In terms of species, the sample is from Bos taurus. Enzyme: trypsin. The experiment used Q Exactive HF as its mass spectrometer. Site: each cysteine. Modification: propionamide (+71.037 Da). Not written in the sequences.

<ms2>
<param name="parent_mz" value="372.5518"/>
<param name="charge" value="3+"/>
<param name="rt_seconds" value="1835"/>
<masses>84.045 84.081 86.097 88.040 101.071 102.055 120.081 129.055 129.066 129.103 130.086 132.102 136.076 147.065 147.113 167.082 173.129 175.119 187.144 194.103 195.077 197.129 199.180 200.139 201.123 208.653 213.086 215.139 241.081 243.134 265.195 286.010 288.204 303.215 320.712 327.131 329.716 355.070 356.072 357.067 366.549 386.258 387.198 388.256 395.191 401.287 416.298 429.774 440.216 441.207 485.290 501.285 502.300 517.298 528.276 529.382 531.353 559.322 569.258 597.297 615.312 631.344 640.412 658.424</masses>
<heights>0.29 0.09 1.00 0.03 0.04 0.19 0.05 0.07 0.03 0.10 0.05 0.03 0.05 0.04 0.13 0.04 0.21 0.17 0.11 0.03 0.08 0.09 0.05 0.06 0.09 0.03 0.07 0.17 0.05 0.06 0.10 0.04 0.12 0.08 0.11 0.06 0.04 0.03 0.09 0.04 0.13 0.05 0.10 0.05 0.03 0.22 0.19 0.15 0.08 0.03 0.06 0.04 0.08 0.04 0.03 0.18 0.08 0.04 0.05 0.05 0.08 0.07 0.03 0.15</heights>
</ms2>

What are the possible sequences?
QESLELIRK (99%)

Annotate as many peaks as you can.
84.05: imm. E-H2O; 84.08: imm. K-NH3; 86.10: imm. L/I; 101.07: a1; 102.06: imm. E; 129.10: y1-H2O; 130.09: y1-NH3; 147.11: y1; 173.13: int(SL-CO); 200.14: y3-NH3++; 201.12: int(SL); 208.65: y3++; 215.14: int(LE-CO); 241.08: b2-NH3; 243.13: int(LE); 265.20: y4++; 303.22: y2; 320.71: y5-H2O++; 327.13: b3-H2O; 329.72: y5++; 366.55: precursor-H2O+++; 386.26: y6++; 416.30: y3; 429.77: y7++; 440.22: b4-H2O; 485.29: y8-H2O++; 529.38: y4; 569.26: b5-H2O; 640.41: y5-H2O; 658.42: y5

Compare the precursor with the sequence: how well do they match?
By calculation the m/z is 372.5522, which means an error of -0.9 ppm.

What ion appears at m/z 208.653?
The ion observed at m/z 208.653 is y3++. It represents the last 3 residues (IRK), charge 2+.